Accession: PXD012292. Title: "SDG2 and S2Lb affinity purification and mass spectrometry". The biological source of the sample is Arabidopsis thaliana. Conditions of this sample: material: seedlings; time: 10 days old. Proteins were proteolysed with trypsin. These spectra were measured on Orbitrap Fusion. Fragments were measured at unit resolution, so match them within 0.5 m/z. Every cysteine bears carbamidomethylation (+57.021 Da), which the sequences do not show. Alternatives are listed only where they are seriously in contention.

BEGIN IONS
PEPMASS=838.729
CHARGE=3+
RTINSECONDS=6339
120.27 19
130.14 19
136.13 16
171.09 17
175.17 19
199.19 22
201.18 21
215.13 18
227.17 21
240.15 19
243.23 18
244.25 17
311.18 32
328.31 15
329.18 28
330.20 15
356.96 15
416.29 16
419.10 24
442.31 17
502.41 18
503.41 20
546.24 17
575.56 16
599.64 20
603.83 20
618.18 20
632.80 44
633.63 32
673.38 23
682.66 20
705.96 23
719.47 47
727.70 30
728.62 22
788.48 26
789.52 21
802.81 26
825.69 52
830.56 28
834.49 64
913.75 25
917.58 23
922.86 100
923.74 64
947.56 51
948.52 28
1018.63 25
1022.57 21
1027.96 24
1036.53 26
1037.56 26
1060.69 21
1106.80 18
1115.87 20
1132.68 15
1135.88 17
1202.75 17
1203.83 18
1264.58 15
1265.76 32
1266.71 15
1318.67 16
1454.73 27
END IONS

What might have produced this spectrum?
EDLIEHWICEEIIDGSEGIEK (0.99)

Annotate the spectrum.
- 130.14: y1-NH3
- 227.17: b2-H2O
- 719.47: y7
- 834.49: y8
- 947.56: y9
- 948.52: y9 M+1
- 1018.63: b8-H2O
- 1022.57: y17++
- 1036.53: b8
- 1060.69: y10
- 1135.88: y19++
- 1318.67: y12
- 1454.73: b11